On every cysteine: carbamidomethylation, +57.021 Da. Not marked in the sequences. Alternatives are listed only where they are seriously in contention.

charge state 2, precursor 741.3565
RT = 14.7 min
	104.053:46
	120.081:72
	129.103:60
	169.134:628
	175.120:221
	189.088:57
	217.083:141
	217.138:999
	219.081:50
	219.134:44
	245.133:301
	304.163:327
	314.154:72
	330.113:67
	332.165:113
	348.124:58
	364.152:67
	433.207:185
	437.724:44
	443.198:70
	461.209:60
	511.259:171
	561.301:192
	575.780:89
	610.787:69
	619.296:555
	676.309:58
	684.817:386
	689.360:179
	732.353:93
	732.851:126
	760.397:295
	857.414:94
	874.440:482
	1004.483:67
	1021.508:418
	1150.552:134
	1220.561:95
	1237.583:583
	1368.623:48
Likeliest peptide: IMSEFNAQKEER
Conf.: almost certain
Modifications: none | Precursor error: +0.3 ppm | Bonds covered: 11 of 11 | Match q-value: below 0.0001 | Neutral mass: 1480.698 Da | Order not shown by the fragments: none
Fragment ions: immonium M (104.053), immonium F (120.081), y1 (175.120), internal SE-CO (189.088), internal SE (217.083), a2 (217.138), internal MS (219.081), b2 (245.133), y2 (304.163), b3-H2O (314.154), internal MSE-H2O (330.113), b3 (332.165), internal MSE (348.124), internal SEF (364.152), y3 (433.207), y7++ (437.724), b4-H2O (443.198), b4 (461.209), y8++ (511.259), y4 (561.301), y9++ (575.780), y10-NH3++ (610.787), y10++ (619.296), y11-NH3++ (676.309), y11++ (684.817), y5 (689.360), prec-H2O++ (732.353), prec-NH3++ (732.851), y6 (760.397), y7-NH3 (857.414), y7 (874.440), y8-NH3 (1004.483), y8 (1021.508), y9 (1150.552), y10-NH3 (1220.561), y10 (1237.583), y11 (1368.623)

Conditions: The sample: organism: mouse cecal microbiota; treatment: 100% U-13C glucose labelling; medium: deoxygenated M9 medium with 0.3 g/L sodium thioglycolate; setting: anaerobic incubation. The proteins underwent trypsin digestion. How were the spectra acquired? On Orbitrap Fusion Lumos, using HCD.